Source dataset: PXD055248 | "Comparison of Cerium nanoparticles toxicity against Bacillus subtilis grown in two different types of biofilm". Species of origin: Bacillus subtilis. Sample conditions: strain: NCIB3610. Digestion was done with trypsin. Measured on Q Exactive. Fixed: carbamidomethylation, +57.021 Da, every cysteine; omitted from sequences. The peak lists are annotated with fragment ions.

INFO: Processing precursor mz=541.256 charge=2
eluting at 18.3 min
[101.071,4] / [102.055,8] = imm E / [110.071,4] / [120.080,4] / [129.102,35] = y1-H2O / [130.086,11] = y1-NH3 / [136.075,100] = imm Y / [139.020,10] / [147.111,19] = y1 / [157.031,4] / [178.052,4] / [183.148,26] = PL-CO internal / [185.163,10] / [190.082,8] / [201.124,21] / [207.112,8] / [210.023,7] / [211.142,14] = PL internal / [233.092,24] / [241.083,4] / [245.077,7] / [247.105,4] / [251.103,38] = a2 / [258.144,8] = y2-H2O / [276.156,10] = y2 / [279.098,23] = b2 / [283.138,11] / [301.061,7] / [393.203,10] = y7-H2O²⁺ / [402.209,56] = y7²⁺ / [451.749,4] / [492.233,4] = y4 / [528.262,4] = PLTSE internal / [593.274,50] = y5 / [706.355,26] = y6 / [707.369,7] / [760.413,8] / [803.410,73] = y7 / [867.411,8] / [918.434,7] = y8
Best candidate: YDPLTSEEK, 99%
PTMs: none | Elemental formula: C47H72N10O19 | Calculated mass: 1080.4975 Da | Share of listed intensity explained: 75% | Cleavages seen: 7 of 8 | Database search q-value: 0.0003 | Protein's organism: Bacillus subtilis